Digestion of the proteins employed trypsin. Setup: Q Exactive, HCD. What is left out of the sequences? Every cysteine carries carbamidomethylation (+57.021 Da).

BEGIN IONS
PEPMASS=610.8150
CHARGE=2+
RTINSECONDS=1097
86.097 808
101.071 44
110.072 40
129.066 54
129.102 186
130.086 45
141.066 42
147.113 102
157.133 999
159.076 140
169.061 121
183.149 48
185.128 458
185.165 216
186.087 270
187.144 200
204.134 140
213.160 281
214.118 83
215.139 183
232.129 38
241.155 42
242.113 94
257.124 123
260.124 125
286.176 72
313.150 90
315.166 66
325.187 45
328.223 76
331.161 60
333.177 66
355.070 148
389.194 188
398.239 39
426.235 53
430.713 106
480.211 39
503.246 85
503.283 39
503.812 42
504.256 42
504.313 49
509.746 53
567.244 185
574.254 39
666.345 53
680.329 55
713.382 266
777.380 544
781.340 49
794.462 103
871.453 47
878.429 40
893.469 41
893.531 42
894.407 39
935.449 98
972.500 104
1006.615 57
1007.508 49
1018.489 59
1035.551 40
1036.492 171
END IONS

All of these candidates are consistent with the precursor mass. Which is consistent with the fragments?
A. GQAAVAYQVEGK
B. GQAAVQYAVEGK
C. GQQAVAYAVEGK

Answer: B

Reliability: 0.90
Peak labels: 777.380 [y7-NH3]; 186.087 [b2]; 389.194 [y7-NH3^2+]; 129.102 [y1-H2O]; 204.134 [y2]; 257.124 [b3]; 169.061 [b2-NH3]; 147.113 [y1]; 333.177 [y3]; 315.166 [y3-H2O]; 666.345 [y6]; 130.086 [y1-NH3]; 101.071 [imm(Q)]; 893.469 [y8]; 1035.551 [y10]; 503.283 [y5]